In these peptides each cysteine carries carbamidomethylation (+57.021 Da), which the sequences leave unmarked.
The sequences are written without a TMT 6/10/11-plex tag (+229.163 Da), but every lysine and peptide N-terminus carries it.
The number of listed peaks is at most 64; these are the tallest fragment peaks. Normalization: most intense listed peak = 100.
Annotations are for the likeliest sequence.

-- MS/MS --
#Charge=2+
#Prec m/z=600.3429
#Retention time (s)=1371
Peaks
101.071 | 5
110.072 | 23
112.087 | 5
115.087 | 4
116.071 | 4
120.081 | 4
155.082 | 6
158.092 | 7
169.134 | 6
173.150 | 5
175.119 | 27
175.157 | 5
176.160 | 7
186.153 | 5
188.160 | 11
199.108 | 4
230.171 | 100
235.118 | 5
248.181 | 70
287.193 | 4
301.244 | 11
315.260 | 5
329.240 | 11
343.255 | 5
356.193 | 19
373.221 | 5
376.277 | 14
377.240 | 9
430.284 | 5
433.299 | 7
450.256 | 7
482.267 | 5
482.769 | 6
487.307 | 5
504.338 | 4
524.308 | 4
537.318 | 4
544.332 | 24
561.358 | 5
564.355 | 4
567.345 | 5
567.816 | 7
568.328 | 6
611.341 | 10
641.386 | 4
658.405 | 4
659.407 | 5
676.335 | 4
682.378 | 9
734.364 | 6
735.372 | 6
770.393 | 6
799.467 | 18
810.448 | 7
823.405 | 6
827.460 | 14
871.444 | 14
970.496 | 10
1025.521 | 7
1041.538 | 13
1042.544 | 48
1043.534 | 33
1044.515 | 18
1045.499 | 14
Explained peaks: 175.119: y1 +R; 373.221: y3 +PT; 770.393: y7; 871.444: y8 +T; 329.240: b1 +V; 430.284: b2 +T; 487.307: b3 +G; 544.332: b4 +G; 641.386: b5 +P; 827.460: b6 +W; 158.092: y1-NH3; 356.193: y3-NH3; 301.244: a1; 799.467: a6; 112.087: imm R-NH3; 230.171: tag ion
Match: VTGGPWPTR
How sure: high, 99%
PTMs: only the fixed ones
Error: +4.2 ppm
Bonds covered: 7 of 8
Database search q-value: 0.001
Protein match: Marginal zone B- and B1-cell-specific protein (MZB1, Q8WU39)
Residues: 130-138
Species: Homo sapiens
Peptide ends: one end was not made by the enzyme
Residues the ladder does not order: P7-T8

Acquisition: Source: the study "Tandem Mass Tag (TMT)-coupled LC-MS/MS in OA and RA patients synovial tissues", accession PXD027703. Sample organism: Homo sapiens. The sample: run type: fraction series; material: synovial tissue; mixed groups: rheumatoid arthritis pools and osteoarthritis pools; extract: high pH reversed-phase peptide fraction. Digestion enzyme: trypsin. Data were collected with HCD fragmentation on Q Exactive.